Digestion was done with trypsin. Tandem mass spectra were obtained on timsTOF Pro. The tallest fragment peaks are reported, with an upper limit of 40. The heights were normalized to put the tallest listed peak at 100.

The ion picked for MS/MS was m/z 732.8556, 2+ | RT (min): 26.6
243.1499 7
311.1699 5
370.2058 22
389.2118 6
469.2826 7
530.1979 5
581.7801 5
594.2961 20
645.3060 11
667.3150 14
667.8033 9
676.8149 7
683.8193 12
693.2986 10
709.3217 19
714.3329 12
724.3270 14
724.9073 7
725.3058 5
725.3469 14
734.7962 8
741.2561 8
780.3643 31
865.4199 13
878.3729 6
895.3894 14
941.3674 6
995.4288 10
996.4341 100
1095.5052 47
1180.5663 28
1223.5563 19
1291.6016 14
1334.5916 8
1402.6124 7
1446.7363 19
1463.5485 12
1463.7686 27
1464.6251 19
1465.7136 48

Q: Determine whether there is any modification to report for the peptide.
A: Nope.

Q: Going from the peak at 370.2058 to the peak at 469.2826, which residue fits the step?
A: The two peaks differ by 99.0768; this matches valine (V), residue mass 99.0684.

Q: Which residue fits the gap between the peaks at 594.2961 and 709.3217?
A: Gap of 115.0256 observed, consistent with residue mass 115.0269 for aspartate (D).

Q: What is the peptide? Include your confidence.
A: IQQVTDADAGQYR
Match confidence: very strong

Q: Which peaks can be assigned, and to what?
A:
370.2058  b3
469.2826  b4
594.2961  y5
667.3150  y12-H2O++
667.8033  y12-NH3++
709.3217  y6
780.3643  y7
878.3729  y8-NH3
895.3894  y8
996.4341  y9
1095.5052  y10
1223.5563  y11
1334.5916  y12-NH3

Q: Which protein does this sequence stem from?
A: Basement membrane-specific heparan sulfate proteoglycan core protein isoform X1 (hspg2, A0A1S3MGT3, Salmo salar), residues 2865 to 2877.

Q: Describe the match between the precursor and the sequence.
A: Theoretical m/z 732.8575; mass error -2.6 ppm.